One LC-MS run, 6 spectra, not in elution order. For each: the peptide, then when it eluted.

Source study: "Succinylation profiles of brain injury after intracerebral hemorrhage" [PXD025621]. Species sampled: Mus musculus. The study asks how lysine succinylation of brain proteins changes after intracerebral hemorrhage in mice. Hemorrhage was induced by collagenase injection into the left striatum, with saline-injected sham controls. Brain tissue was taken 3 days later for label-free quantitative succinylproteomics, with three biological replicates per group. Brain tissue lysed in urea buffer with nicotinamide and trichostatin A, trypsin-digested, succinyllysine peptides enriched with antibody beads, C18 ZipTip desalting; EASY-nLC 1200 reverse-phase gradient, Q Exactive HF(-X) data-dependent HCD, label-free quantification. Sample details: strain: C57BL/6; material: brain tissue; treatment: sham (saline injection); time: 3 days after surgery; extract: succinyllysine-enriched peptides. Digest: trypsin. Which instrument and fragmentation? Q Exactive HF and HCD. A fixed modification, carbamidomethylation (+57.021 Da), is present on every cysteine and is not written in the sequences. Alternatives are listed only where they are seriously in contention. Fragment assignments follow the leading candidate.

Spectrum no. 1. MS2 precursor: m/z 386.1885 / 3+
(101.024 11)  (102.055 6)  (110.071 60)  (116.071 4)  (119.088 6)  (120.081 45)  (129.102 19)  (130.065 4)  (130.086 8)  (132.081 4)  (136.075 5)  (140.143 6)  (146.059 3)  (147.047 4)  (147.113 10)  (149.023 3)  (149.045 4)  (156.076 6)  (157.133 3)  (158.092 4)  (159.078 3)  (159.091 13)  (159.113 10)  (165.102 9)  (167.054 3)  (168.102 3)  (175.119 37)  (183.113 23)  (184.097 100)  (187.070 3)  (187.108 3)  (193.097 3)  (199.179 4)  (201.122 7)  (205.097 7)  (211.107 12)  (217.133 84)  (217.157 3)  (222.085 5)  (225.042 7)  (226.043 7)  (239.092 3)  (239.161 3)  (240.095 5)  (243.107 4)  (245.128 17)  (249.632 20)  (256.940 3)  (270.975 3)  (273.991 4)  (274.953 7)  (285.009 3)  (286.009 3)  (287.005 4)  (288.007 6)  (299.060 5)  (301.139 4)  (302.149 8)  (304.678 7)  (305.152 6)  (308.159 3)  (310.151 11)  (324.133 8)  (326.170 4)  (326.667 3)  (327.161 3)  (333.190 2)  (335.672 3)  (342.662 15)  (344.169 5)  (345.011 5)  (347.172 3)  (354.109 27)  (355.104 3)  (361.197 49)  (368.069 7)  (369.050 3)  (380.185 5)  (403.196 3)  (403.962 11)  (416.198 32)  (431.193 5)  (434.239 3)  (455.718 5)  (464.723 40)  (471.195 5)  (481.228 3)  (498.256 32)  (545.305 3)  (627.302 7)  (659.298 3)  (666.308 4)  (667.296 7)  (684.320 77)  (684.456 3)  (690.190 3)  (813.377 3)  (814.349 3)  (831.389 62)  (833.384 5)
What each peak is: 102.055: imm(E), 110.071: imm(H), 120.081: imm(F), 158.092: y1-NH3, 159.078: int GE-CO, 159.091: imm(W), 175.119: y1, 187.070: int GE, 201.122: a1, 205.097: int FG, 217.133: int PF-CO, 245.128: int PF, 249.632: y3++, 302.149: int PFG, 308.159: b2-H2O, 310.151: y7+++, 326.170: b2, 342.662: y5++, 344.169: y2-NH3, 361.197: y2, 380.185: parent-H2O+++, 416.198: y6++, 431.193: int PFGE, 455.718: y7-H2O++, 464.723: y7++, 471.195: int FGEH, 481.228: y3-NH3, 498.256: y3, 627.302: y4, 659.298: b5, 666.308: y5-H2O, 667.296: y5-NH3, 684.320: y5, 813.377: y6-H2O, 831.389: y6
Top hit: K(+100.02)PFGEHWR
ID confidence: secure, 99%
RT: 12.8 min

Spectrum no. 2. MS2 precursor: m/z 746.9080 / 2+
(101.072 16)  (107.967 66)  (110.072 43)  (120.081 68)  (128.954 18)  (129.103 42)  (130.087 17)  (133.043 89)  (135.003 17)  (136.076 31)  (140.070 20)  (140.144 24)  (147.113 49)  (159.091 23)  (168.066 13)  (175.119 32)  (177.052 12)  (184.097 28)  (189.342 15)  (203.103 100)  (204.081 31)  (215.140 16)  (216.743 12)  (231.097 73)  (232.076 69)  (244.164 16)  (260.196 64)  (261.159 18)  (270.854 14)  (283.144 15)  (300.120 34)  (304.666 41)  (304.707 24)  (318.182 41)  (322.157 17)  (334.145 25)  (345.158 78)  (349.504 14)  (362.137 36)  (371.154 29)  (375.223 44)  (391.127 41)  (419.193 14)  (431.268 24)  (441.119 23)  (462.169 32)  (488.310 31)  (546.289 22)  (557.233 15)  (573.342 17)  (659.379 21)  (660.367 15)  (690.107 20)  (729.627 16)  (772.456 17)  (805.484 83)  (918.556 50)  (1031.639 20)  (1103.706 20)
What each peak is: 120.081: imm(F), 129.103: y1-H2O, 130.087: y1-NH3, 133.043: imm(C(cam)), 147.113: y1, 203.103: a2, 231.097: b2, 260.196: y2, 318.182: int LGF, 345.158: int CAL, 375.223: y3, 391.127: b3, 431.268: int LLGF, 462.169: b4, 488.310: y4, 557.233: b5-H2O, 805.484: y7, 918.556: y8, 1031.639: y9
Top hit: TECALLGFLLDLK
ID confidence: secure, 99%
RT: 53.7 min

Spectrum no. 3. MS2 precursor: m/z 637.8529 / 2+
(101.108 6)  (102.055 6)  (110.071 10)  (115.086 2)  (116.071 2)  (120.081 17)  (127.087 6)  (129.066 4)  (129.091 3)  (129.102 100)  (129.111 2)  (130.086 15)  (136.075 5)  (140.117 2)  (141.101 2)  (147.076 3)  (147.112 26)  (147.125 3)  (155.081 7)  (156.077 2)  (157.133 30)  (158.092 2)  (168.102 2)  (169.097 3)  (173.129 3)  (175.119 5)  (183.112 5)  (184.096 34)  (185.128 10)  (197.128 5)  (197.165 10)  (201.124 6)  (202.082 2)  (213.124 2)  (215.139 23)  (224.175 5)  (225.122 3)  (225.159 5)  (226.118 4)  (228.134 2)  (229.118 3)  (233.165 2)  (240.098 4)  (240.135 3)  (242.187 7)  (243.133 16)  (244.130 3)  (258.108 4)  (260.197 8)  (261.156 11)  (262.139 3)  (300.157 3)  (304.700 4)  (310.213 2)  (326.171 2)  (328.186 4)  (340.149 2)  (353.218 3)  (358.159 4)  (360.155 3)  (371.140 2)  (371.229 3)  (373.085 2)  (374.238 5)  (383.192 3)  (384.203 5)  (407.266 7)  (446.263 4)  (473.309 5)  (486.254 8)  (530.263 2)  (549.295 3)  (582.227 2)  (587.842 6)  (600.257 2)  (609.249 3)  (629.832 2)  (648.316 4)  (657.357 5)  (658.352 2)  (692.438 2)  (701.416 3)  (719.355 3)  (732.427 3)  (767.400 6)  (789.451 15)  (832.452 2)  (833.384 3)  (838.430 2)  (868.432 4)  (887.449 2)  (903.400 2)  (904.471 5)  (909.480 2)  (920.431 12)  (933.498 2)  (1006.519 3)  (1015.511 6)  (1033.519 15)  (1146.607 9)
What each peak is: 101.108: a1, 102.055: imm(E), 120.081: imm(F), 129.102: y1-H2O, 130.086: y1-NH3, 147.112: y1, 224.175: b2-H2O, 225.159: b2-NH3, 242.187: b2, 260.197: y2, 340.149: int LED-H2O, 353.218: b3-H2O, 358.159: int LED, 371.229: b3, 383.192: int GPK(+100.02), 407.266: y3, 486.254: b4, 530.263: int GPK(+100.02)F, 732.427: y5, 789.451: y6, 868.432: b7, 887.449: y7-NH3, 904.471: y7, 1015.511: b8, 1033.519: y8, 1146.607: y9
Top hit: KLEDGPK(+100.02)FLK
ID confidence: secure, 99%
RT: 18.3 min

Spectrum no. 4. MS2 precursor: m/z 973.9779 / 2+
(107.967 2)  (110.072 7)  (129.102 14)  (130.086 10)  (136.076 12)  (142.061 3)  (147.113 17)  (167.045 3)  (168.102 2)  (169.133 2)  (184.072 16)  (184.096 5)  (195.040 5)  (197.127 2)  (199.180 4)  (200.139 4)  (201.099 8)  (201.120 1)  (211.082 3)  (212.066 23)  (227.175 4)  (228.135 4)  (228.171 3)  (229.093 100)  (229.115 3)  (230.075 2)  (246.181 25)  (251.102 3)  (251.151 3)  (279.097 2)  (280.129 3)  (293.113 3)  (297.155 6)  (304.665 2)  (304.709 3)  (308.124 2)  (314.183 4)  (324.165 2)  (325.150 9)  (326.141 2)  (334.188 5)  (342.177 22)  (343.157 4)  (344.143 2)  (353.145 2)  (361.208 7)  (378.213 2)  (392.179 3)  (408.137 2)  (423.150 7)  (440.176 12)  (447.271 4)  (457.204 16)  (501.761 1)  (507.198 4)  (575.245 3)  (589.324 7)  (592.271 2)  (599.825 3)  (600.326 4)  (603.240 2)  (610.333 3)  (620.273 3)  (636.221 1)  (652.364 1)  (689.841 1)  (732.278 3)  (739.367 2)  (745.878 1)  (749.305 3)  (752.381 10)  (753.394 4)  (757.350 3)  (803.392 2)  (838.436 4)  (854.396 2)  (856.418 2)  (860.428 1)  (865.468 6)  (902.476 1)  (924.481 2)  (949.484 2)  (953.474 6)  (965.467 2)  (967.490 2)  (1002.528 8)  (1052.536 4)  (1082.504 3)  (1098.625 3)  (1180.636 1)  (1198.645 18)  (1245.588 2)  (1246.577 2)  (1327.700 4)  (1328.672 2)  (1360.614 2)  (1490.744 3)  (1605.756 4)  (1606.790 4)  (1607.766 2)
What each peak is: 110.072: imm(H), 129.102: y1-H2O, 130.086: y1-NH3, 136.076: imm(Y), 147.113: y1, 169.133: int PV-CO, 197.127: int PV, 200.139: int NI-CO, 201.099: a2, 211.082: b2-H2O, 212.066: b2-NH3, 228.135: int NI, 228.171: y2-H2O, 229.093: b2, 246.181: y2, 251.102: int DY-CO, 251.151: int HL, 279.097: int DY, 293.113: int YE, 314.183: a3, 324.165: b3-H2O, 325.150: b3-NH3, 334.188: int PVH, 342.177: b3, 344.143: int K(+100.02)D, 361.208: y3, 392.179: int YK(+100.02), 408.137: int DYE, 440.176: b4-NH3, 447.271: int PVHL, 457.204: b4, 501.761: y7++, 589.324: y4, 592.271: a5, 599.825: y9++, 600.326: y9++ isotope, 603.240: b5-NH3, 610.333: int PVHLY, 620.273: b5, 732.278: b6-NH3, 745.878: y11++, 749.305: b6, 752.381: y5, 803.392: y12++, 865.468: y6, 965.467: parent-NH3++, 1002.528: y7, 1082.504: b9, 1180.636: y9-H2O, 1198.645: y9, 1327.700: y10, 1490.744: y11, 1605.756: y12
Top hit: NNIDYEPVHLYK(+100.02)DVK
ID confidence: secure, 99%
RT: 27.9 min

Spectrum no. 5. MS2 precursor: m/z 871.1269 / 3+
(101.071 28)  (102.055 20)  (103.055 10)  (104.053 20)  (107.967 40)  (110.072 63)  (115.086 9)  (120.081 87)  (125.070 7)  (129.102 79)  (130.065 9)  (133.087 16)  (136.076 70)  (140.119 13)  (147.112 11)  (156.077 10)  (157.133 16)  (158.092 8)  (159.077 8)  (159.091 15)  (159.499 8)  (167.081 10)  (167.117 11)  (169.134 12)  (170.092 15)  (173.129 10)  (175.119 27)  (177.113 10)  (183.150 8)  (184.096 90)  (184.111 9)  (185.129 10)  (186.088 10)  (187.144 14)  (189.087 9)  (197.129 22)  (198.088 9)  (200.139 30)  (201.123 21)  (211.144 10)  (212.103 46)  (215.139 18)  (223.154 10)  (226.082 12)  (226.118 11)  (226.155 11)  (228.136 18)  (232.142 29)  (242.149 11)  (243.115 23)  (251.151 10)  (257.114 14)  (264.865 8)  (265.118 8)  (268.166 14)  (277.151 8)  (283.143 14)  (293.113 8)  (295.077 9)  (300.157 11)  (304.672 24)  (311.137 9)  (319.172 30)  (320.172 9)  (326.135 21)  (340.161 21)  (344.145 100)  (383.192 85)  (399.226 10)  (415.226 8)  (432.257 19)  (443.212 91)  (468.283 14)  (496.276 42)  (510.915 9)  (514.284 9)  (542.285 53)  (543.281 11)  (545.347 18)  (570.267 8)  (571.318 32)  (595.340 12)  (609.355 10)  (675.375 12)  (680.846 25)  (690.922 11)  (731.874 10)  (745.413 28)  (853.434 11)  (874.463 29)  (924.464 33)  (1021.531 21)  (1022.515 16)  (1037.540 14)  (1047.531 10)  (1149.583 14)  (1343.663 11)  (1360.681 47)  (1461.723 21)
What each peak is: 101.071: imm(Q), 102.055: imm(E), 120.081: imm(F), 158.092: y1-NH3, 175.119: y1, 232.142: y2, 268.166: int PVA, 300.157: int ADI, 319.172: y3, 320.172: b5++, 326.135: b2-H2O, 340.161: int PNQ, 344.145: b2, 383.192: int PVAD, 399.226: int VADI, 415.226: a3, 432.257: y4, 443.212: b3, 496.276: int PVADI, 514.284: a4, 542.285: b4, 545.347: y5, 680.846: y12++, 745.413: y7, 874.463: y8, 924.464: b8, 1021.531: y9, 1037.540: b9, 1149.583: y10, 1343.663: y12-NH3, 1360.681: y12, 1461.723: y13
Top hit: DK(+100.02)VVPVADIITPNQFEAELLSGR
ID confidence: secure, 99%
RT: 52.0 min

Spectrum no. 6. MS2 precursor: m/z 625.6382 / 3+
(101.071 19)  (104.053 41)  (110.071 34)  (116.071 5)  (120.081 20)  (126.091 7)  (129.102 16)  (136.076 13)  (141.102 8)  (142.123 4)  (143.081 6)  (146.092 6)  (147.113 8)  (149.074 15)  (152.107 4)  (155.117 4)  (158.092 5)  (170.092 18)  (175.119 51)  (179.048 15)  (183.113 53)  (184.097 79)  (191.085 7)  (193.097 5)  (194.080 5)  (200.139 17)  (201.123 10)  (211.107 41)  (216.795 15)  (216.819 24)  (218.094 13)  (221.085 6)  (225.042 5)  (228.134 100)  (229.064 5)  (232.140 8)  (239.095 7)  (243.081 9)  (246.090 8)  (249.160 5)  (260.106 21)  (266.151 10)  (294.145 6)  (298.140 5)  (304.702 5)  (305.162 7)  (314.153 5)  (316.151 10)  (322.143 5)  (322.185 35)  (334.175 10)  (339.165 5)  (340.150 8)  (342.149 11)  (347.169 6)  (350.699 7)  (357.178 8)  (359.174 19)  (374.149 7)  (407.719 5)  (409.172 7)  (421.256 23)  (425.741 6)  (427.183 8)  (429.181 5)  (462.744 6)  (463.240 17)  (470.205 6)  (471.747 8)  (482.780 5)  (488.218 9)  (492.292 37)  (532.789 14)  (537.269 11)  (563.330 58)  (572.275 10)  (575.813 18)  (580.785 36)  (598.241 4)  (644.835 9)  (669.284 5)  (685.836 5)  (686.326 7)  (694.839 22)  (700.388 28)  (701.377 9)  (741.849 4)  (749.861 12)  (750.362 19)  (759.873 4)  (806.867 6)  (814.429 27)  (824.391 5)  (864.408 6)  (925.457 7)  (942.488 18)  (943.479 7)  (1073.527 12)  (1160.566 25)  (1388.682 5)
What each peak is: 101.071: imm(Q), 104.053: imm(M), 110.071: imm(H), 120.081: imm(F), 143.081: int AA, 158.092: y1-NH3, 175.119: y1, 200.139: a2, 211.107: b2-NH3, 218.094: int NM-CO, 228.134: b2, 246.090: int NM, 260.106: int MQ, 298.140: int K(+100.02)S-H2O, 305.162: y2-NH3, 316.151: int K(+100.02)S, 322.185: y2, 342.149: b3-NH3, 350.699: y6++, 357.178: int QK(+100.02), 359.174: b3, 374.149: int NMQ, 407.719: y7++, 421.256: y3, 463.240: y8-NH3++, 470.205: b4-NH3, 471.747: y8++, 488.218: int MQK(+100.02), 492.292: y4, 537.269: y9++, 563.330: y5, 572.275: y10-NH3++, 580.785: y10++, 685.836: y11-H2O++, 686.326: y11-NH3++, 694.839: y11++, 700.388: y6, 749.861: y12-H2O++, 750.362: y12-NH3++, 814.429: y7, 824.391: y13++, 925.457: y8-NH3, 942.488: y8, 1073.527: y9, 1160.566: y10, 1388.682: y11
Top hit: LNMQK(+100.02)SMQNHAAVFR
ID confidence: secure, 99%
RT: 20.7 min